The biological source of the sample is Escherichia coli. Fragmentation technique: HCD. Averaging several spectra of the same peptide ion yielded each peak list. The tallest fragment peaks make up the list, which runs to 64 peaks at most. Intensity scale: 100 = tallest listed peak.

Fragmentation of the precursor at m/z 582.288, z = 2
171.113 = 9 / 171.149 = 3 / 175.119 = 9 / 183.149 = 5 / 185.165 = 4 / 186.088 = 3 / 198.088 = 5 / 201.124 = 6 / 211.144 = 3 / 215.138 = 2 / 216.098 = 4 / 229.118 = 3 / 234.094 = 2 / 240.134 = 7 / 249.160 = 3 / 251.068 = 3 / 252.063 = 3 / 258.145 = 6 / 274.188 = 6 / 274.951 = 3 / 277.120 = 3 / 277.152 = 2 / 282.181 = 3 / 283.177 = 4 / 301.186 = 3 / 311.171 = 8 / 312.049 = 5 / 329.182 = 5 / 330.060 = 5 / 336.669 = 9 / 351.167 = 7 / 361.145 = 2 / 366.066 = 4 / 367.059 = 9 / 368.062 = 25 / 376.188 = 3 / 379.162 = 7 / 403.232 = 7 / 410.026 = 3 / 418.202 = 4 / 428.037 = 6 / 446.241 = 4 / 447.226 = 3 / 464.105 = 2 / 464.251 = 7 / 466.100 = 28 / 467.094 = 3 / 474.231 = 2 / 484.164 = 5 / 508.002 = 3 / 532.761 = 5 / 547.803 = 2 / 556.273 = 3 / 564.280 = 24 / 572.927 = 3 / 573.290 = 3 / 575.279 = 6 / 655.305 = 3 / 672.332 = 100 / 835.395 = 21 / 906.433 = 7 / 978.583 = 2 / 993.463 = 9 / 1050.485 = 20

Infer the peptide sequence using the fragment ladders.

The precursor's neutral mass is 1162.561 Da, given m/z 582.288 and charge 2+.

y ladder from the C-terminus, baseline water + proton = 19.018:
y1 175.119: +156.101 = R
y2 274.188: +99.069 = V
y3 403.232: +129.044 = E
y5 575.279: +172.047 = possibly D + G (order not shown)
y6 672.332: +97.053 = P
y7 835.395: +163.063 = Y
y8 906.433: +71.038 = A
y9 993.463: +87.030 = S
y10 1050.485: +57.022 = G
Beyond the last y ion, up to the whole peptide (MH+): 113.08 = L/I

From a start of one proton (1.007), the b ions read from the N-terminal end:
b2 171.113: +170.106 = possibly A + V, or G + L/I (order not shown)
b3 258.145: +87.032 = S
b4 329.182: +71.037 = A

Reading, N- to C-terminus: LGSAYP[gap 172.047]EVR (unresolved stretches are given as masses). Any L could be I.

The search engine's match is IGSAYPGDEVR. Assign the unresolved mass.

The gap of 172.047 is GD, calculated 172.048.
Calculated mass 1162.562 Da; observed 1162.561 Da.

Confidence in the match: 99%
Ion assignments: 171.113 b2 | 175.119 y1 | 198.088 internal GSA-H2O | 201.124 internal EV-CO | 216.098 internal GSA | 229.118 internal EV | 240.134 b3-H2O | 258.145 b3 | 274.188 y2 | 301.186 a4 | 311.171 b4-H2O | 329.182 b4 | 336.669 y6^2+ | 379.162 internal GSAY | 403.232 y3 | 418.202 y7^2+ | 474.231 b5-H2O | 575.279 y5 | 655.305 y6-NH3 | 672.332 y6 | 835.395 y7 | 906.433 y8 | 993.463 y9 | 1050.485 y10